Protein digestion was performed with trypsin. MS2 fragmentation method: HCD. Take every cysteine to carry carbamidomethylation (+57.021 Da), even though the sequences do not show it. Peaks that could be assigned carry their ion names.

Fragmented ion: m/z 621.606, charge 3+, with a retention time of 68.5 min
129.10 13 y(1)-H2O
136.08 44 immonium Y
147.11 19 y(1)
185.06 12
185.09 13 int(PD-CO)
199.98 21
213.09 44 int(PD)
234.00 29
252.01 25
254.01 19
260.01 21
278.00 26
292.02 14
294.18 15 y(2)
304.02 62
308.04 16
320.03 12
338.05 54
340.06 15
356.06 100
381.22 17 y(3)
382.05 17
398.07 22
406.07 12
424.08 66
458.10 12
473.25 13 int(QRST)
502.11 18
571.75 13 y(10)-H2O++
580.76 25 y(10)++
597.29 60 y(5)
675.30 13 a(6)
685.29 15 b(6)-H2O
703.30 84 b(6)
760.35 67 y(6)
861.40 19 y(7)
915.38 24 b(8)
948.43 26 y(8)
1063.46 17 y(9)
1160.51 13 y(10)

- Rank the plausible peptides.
    DDQRSTPDSTYSESFK: 99%

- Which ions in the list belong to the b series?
  b6 and b8.